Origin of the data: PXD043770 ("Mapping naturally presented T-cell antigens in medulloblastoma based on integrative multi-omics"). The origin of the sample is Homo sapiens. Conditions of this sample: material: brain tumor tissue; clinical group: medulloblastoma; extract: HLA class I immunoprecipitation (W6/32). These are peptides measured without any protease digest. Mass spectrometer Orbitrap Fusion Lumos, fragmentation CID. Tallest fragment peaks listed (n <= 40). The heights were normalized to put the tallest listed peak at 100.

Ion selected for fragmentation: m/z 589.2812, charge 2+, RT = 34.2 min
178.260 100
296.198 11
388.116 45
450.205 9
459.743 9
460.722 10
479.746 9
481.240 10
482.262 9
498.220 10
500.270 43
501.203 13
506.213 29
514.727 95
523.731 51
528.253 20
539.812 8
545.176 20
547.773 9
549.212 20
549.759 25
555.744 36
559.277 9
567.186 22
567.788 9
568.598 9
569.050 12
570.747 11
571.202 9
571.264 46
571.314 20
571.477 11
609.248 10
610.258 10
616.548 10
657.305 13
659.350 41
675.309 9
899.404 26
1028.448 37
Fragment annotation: y(5) = 659.35 | b(5) = 675.31 | b(8)^2 = 523.73 | b(3)-H2O = 388.12 | b(4)-H2O = 501.20 | b(5)-H2O = 657.31 | b(7)-H2O = 899.40 | b(7)-H2O^2 = 450.21 | b(8)-H2O = 1028.45 | b(8)-H2O^2 = 514.73 | int RNQE = 528.25
Proposed sequence: EEM[+15.9949]IRNQEL [90%]
Elemental formula: C47H80N14O19S; Calculated monoisotopic mass: 1176.5445 Da; Mass error: +2.9 ppm; Matched intensity: 40%; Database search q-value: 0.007; Source protein: STAM-binding protein (STAMBP, O95630); Protein positions: 166-174; Protein's organism: Homo sapiens; Measured neutral mass: 1176.548 Da; Order taken from the database: E1-I4, N6-E8